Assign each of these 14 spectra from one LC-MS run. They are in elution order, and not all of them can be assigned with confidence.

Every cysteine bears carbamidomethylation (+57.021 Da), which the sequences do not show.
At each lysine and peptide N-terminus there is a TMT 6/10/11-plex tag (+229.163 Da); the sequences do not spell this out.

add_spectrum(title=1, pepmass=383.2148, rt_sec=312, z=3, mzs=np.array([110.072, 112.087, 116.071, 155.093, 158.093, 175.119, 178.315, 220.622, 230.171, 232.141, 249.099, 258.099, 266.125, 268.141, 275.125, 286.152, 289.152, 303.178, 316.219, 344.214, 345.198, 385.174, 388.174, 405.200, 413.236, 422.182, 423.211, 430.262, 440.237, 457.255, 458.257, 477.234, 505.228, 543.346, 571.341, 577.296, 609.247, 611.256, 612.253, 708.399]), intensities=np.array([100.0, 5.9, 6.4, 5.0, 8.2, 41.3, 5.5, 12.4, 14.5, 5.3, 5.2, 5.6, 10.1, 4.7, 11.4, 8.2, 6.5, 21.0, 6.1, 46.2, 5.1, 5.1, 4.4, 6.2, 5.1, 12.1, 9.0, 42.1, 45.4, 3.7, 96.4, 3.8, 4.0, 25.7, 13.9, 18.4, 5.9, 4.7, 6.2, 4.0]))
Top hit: NNIHHQR - very strong, 99%
Chemical formula: C45[13C]4H79N18[15N]O13 | Error: +1.4 ppm | Backbone bonds with an ion: 6 of 6
Peak annotations: 175.12 = y1, 303.18 = y2, 440.24 = y3, 220.62 = y3++, 577.30 = y4, 289.15 = y4++, 344.21 = b1, 458.26 = b2, 571.34 = b3, 708.40 = b4, 158.09 = y1-NH3, 286.15 = y2-NH3, 423.21 = y3-NH3, 316.22 = a1, 430.26 = a2, 543.35 = a3, 266.13 = internal-HQ, 275.13 = internal-HH, 110.07 = Imm-H, 112.09 = Imm-R-NH3, 230.17 = whole tag

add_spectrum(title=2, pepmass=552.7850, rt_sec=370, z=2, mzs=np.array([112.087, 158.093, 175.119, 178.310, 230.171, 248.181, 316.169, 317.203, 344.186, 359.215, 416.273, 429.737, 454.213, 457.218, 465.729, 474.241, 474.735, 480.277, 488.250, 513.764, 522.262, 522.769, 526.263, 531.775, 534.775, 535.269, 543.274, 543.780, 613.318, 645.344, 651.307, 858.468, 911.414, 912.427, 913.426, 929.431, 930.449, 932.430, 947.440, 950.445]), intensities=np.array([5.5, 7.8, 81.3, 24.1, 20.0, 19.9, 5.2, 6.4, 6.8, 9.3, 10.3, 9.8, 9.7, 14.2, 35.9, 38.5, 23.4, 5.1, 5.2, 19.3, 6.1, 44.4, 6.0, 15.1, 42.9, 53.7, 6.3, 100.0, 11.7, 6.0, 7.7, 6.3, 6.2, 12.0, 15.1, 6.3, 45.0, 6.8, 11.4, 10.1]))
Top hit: EDGRQDR - very weak, 30%
Peak annotations: 175.12 = y1, 316.17 = y5++, 359.22 = b1, 474.24 = b2, 344.19 = b4++, 930.45 = b6, 465.73 = b6++, 158.09 = y1-NH3, 613.32 = y5-H2O, 913.43 = b6-NH3, 457.22 = b6-NH3++, 543.78 = parent-H2O++, 112.09 = Imm-R-NH3, 230.17 = whole tag

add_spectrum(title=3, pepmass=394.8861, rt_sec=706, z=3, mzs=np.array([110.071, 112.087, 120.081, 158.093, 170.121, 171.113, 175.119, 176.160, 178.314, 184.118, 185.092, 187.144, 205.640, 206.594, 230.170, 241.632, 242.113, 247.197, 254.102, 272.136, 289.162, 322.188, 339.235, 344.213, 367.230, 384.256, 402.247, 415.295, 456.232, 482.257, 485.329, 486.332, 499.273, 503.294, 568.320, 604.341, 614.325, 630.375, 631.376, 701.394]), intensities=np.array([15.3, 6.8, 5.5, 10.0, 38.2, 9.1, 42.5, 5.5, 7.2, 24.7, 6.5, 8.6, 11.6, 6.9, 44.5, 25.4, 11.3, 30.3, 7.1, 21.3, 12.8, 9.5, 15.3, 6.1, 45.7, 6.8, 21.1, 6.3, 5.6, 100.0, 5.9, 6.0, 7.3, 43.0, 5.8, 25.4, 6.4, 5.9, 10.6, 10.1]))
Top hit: HDPTTLNR - very strong, 99%
Chemical formula: C47[13C]4H84N15[15N]O16 | Error: +0.8 ppm | Backbone bonds with an ion: 7 of 7
Peak annotations: 175.12 = y1, 289.16 = y2, 402.25 = y3, 503.29 = y4, 604.34 = y5, 701.39 = y6, 367.23 = b1, 184.12 = b1++, 482.26 = b2, 241.63 = b2++, 158.09 = y1-NH3, 272.14 = y2-NH3, 339.24 = a1, 110.07 = Imm-H, 112.09 = Imm-R-NH3, 230.17 = whole tag

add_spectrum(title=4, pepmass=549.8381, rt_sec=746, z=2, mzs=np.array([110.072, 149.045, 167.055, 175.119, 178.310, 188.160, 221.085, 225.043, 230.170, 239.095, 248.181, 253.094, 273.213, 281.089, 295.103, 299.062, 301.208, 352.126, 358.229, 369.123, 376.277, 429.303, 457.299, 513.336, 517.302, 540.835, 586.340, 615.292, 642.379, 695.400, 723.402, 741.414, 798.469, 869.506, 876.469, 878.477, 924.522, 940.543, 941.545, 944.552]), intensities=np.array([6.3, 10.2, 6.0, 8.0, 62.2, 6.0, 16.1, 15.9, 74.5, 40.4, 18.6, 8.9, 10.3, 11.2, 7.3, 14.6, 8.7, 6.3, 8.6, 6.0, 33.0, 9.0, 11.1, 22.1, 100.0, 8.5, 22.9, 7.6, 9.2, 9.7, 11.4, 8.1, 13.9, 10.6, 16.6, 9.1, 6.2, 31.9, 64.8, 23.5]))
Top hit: not identified

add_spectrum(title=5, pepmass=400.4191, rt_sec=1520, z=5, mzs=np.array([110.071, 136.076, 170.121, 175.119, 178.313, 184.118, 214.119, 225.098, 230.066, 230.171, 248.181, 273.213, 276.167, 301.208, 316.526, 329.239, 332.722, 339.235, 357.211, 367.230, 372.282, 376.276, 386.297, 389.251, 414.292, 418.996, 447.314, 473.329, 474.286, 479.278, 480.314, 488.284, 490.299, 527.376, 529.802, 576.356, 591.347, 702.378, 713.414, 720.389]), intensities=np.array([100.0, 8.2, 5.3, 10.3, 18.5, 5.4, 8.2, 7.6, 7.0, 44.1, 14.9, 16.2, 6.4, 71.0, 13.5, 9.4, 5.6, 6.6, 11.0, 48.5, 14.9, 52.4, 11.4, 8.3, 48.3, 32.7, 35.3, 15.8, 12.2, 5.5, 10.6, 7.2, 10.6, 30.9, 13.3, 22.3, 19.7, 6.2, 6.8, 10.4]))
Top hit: ALLHSSHM[Oxidation]YHEAK - very strong, 99%
Chemical formula: C83[13C]8H142N22[15N]2O24S | Error: +1.6 ppm | Backbone bonds with an ion: 9 of 12
Peak annotations: 376.28 = y1, 447.31 = y2, 576.36 = y3, 713.41 = y4, 357.21 = y4++, 301.21 = b1, 414.29 = b2, 527.38 = b3, 332.72 = b4++, 488.28 = b7++, 367.23 = b5-H2O++, 479.28 = b7-H2O++, 273.21 = a1, 386.30 = a2, 225.10 = internal-HS, 110.07 = Imm-H, 136.08 = Imm-Y, 230.17 = whole tag

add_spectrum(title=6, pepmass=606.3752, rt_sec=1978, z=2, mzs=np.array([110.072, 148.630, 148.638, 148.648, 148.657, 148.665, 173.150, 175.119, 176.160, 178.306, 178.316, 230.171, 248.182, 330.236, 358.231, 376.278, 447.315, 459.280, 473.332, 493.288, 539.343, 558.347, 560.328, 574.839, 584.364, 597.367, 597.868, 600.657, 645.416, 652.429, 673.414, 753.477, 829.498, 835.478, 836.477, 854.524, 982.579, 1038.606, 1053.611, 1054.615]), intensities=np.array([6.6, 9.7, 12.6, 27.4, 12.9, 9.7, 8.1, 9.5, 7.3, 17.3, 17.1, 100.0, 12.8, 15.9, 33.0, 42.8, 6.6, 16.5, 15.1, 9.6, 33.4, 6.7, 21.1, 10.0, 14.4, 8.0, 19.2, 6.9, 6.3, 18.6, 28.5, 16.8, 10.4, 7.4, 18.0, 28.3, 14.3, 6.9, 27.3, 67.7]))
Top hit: AASTLYK - weak, 50%
Peak annotations: 376.28 = y1, 539.34 = y2, 652.43 = y3, 753.48 = y4, 459.28 = b3, 560.33 = b4, 673.41 = b5, 836.48 = b6, 645.42 = a5, 597.37 = parent-H2O++, 597.87 = parent-NH3++, 230.17 = whole tag

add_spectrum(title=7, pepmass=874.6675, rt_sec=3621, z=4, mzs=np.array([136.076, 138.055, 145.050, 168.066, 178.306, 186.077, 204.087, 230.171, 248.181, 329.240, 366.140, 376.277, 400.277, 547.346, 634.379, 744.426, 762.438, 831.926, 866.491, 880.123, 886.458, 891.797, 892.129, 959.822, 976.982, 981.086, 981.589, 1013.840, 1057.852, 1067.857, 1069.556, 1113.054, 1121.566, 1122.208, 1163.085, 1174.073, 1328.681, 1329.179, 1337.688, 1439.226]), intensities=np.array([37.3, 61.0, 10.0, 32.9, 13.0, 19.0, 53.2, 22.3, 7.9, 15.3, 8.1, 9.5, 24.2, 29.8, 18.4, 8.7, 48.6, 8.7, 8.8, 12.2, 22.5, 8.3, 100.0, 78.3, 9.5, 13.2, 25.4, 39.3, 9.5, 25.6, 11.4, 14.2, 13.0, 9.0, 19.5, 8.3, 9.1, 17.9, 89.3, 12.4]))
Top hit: unassigned

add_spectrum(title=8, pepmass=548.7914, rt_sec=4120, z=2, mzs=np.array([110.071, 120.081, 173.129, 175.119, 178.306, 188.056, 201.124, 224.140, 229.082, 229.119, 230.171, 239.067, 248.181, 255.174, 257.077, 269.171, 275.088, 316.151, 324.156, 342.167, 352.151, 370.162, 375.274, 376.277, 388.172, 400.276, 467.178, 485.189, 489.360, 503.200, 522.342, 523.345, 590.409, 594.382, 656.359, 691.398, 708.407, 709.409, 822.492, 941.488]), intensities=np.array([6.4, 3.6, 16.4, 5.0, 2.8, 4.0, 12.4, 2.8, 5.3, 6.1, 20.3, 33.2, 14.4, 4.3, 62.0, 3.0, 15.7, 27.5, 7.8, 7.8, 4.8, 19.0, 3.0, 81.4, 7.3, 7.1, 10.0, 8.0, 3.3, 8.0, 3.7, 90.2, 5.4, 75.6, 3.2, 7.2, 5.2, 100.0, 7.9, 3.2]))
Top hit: unassigned

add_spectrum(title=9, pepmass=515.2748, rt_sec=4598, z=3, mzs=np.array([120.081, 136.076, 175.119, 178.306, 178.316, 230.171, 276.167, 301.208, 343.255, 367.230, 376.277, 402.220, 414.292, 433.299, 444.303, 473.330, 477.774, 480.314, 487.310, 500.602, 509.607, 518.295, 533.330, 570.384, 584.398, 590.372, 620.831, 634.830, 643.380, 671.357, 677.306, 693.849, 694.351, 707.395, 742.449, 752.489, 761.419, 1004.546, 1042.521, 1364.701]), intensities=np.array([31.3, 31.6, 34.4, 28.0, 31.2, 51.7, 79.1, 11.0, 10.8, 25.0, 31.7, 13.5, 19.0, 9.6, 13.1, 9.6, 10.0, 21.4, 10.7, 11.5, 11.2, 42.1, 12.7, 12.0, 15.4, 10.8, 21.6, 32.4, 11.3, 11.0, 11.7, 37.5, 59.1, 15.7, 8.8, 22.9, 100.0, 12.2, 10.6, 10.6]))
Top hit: unknown

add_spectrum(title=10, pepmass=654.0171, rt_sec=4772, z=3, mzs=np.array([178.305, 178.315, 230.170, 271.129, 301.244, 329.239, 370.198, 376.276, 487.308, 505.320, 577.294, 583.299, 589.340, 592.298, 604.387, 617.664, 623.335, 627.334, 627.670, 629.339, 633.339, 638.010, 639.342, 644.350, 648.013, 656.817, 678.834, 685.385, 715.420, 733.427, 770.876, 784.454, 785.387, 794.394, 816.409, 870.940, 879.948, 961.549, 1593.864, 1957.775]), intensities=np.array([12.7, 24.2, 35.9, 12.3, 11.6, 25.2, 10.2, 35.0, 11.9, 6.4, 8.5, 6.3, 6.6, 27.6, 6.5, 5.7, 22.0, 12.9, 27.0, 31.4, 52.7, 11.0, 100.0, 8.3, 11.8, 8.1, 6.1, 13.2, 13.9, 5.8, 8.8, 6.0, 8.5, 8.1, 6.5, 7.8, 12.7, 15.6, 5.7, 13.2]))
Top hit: no peptide assigned

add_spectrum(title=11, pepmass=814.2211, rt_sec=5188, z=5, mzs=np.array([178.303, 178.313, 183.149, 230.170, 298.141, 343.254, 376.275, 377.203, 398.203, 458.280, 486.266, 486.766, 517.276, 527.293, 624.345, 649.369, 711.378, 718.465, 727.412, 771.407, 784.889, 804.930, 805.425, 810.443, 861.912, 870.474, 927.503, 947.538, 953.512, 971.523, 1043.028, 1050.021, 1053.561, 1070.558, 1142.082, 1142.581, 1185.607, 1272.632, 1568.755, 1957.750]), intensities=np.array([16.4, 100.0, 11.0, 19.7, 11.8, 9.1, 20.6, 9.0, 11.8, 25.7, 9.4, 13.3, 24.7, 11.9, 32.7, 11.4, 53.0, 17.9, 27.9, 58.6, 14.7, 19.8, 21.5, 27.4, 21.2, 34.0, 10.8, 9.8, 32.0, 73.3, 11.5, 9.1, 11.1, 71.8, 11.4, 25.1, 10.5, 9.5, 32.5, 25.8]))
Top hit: LDPTDVTPPPPQPIPTGAAATTMPAESNPYVSPSPAPR - strong, 90%
Chemical formula: C178[13C]4H285N44[15N]O58S | Error: +3.2 ppm | Backbone bonds with an ion: 11 of 37
Peak annotations: 527.29 = y5, 624.35 = y6, 711.38 = y7, 810.44 = y8, 1070.56 = y10, 1568.76 = y15, 784.89 = y15++, 343.25 = b1, 458.28 = b2, 771.41 = b5, 870.47 = b6, 971.52 = b7, 953.51 = b7-H2O, 298.14 = internal-PAE, 398.20 = internal-PTGAA, 517.28 = internal-PPPPQ, 230.17 = whole tag

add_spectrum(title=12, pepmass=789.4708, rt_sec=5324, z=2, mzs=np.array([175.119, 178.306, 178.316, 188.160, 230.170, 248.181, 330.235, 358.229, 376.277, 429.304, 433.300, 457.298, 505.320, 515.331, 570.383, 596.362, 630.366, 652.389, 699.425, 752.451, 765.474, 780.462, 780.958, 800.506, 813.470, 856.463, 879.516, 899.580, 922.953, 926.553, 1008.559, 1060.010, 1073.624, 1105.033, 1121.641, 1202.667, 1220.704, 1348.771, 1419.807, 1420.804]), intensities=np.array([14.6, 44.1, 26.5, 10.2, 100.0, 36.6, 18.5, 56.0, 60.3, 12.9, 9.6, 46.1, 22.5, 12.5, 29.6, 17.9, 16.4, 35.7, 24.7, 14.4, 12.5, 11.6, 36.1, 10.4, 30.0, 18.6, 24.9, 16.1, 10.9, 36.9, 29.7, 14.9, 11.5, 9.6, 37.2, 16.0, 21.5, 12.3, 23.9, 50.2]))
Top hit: QVIENIFEK - very strong, 99%
Chemical formula: C67[13C]8H122N14[15N]2O20 | Error: +2.5 ppm | Backbone bonds with an ion: 8 of 8
Peak annotations: 376.28 = y1, 505.32 = y2, 652.39 = y3, 765.47 = y4, 879.52 = y5, 1008.56 = y6, 1121.64 = y7, 1220.70 = y8, 358.23 = b1, 457.30 = b2, 570.38 = b3, 699.43 = b4, 813.47 = b5, 926.55 = b6, 1073.62 = b7, 1202.67 = b8, 330.24 = a1, 429.30 = a2, 780.46 = parent-H2O++, 780.96 = parent-NH3++, 230.17 = whole tag

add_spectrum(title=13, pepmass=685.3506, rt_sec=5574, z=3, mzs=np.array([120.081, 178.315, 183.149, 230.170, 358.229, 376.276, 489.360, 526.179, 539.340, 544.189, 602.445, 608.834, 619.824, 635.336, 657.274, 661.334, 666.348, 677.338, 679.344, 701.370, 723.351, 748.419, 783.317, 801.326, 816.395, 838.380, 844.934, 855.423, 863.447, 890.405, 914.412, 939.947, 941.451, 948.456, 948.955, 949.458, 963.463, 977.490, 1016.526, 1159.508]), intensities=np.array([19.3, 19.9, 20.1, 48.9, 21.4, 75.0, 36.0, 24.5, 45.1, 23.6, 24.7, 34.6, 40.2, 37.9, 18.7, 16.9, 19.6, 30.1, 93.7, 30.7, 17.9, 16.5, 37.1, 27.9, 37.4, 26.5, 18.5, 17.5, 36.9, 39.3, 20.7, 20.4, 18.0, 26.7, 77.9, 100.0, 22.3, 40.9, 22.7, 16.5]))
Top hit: unidentified

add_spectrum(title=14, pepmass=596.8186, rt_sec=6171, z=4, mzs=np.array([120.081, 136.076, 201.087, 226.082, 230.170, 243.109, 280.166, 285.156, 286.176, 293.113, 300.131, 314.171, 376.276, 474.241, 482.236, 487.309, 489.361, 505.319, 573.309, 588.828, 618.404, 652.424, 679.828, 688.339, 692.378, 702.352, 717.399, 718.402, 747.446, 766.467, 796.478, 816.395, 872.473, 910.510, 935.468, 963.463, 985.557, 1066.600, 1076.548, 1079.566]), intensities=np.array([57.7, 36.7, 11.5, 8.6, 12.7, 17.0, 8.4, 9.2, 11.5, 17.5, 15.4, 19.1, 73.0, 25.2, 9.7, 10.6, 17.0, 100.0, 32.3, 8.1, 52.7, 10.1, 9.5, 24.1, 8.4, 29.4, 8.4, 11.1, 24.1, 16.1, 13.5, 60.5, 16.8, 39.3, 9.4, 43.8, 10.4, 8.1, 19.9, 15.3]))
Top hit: EDVENFINQGVYEIEK - very strong, 99%
Chemical formula: C101[13C]8H168N22[15N]2O35 | Error: +5.9 ppm | Backbone bonds with an ion: 12 of 15
Peak annotations: 376.28 = y1, 505.32 = y2, 618.40 = y3, 747.45 = y4, 910.51 = y5, 1066.60 = y7, 474.24 = b2, 573.31 = b3, 702.35 = b4, 816.40 = b5, 963.46 = b6, 1076.55 = b7, 487.31 = y2-H2O, 588.83 = y8-H2O++, 935.47 = a6, 243.11 = internal-NQ, 285.16 = internal-QGV, 293.11 = internal-YE, 300.13 = internal-NQG, 120.08 = Imm-F, 136.08 = Imm-Y, 230.17 = whole tag

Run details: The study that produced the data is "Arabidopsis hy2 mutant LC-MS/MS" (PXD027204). The sample was obtained from Arabidopsis thaliana. The sample: strain: Col-4; material: seedlings; genotype: wild type; medium: half-strength Murashige and Skoog, 1% sucrose, agar; fraction: 5. Peptides were produced with trypsin as the protease. MS2 spectra: HCD, acquired on Orbitrap Fusion Lumos.